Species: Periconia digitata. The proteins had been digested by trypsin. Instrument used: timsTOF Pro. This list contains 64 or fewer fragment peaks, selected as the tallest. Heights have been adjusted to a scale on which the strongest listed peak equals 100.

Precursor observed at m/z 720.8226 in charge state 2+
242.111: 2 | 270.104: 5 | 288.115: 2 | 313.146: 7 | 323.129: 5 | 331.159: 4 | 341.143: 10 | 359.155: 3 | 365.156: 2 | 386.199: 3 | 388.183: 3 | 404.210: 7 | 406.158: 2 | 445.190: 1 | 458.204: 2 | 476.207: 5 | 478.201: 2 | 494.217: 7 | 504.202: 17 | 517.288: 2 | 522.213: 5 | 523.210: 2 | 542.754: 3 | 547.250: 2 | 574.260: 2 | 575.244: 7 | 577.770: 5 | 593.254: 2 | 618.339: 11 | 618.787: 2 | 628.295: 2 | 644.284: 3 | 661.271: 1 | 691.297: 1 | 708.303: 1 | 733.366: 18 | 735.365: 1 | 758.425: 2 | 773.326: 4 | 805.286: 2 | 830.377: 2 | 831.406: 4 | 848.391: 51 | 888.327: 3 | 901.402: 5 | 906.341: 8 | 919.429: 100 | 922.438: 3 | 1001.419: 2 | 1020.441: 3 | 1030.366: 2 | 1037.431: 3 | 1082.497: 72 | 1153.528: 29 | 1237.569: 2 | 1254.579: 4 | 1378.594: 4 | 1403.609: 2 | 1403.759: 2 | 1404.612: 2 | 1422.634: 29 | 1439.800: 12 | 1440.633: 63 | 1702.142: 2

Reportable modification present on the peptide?
None to report.

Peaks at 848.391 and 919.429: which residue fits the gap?
The gap is 71.038, which matches alanine (A), residue mass 71.037.

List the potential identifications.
{"EGTAYADDTIQEK": "very strong, 99%"}

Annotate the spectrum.
  404.210 y3
  517.288 y4
  618.339 y5
  733.366 y6
  848.391 y7
  919.429 y8
  1082.497 y9
  1153.528 y10
  1254.579 y11
  288.115 b3
  359.155 b4
  522.213 b5
  593.254 b6
  1037.431 b10
  386.199 y3-H2O
  830.377 y7-H2O
  618.787 y11-H2O++
  270.104 b3-H2O
  341.143 b4-H2O
  504.202 b5-H2O
  575.244 b6-H2O
  805.286 b8-H2O
  906.341 b9-H2O
  331.159 a4
  494.217 a5
  1440.633 precursor
  445.190 internal DDTI

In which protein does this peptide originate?
glutamate--tRNA ligase (PDIGIT_LOCUS3067, A0A9W4XIS9), residues 274 to 286.

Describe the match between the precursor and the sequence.
That is an error of -7.6 ppm, since the calculated m/z is 720.8281.

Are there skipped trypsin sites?
Missed sites: 0.

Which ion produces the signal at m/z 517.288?
It is y4 at m/z 517.288: the last 4 residues (IQEK), charge 1+.